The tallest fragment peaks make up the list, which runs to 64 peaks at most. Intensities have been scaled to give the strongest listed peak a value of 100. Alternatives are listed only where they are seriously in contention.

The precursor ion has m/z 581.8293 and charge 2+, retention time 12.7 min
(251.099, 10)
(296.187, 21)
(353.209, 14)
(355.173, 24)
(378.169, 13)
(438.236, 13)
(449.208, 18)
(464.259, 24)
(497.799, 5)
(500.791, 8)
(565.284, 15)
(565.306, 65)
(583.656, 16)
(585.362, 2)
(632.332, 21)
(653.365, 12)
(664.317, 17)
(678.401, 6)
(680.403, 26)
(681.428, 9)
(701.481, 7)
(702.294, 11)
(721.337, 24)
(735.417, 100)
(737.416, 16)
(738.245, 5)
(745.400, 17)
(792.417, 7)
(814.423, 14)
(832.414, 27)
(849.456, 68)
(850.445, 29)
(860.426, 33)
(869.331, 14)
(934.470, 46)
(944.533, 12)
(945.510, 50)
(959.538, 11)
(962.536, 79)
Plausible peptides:
* SILNGLAVGYR 99%
Modifications: none; Error: -5.6 ppm; Explained intensity: 40%
Fragment ions:
(251.099, 10) = ?
(296.187, 21) = ?
(353.209, 14) = ?
(355.173, 24) = ?
(378.169, 13) = ?
(438.236, 13) = ?
(449.208, 18) = ?
(464.259, 24) = ?
(497.799, 5) = ?
(500.791, 8) = ?
(565.284, 15) = ?
(565.306, 65) = y5
(583.656, 16) = ?
(585.362, 2) = ?
(632.332, 21) = ?
(653.365, 12) = ?
(664.317, 17) = ?
(678.401, 6) = y6
(680.403, 26) = ?
(681.428, 9) = ?
(701.481, 7) = ?
(702.294, 11) = ?
(721.337, 24) = ?
(735.417, 100) = y7
(737.416, 16) = ?
(738.245, 5) = ?
(745.400, 17) = ?
(792.417, 7) = ?
(814.423, 14) = ?
(832.414, 27) = ?
(849.456, 68) = y8
(850.445, 29) = ?
(860.426, 33) = ?
(869.331, 14) = ?
(934.470, 46) = ?
(944.533, 12) = ?
(945.510, 50) = y9-17
(959.538, 11) = ?
(962.536, 79) = y9

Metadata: Protease for the digest: trypsin.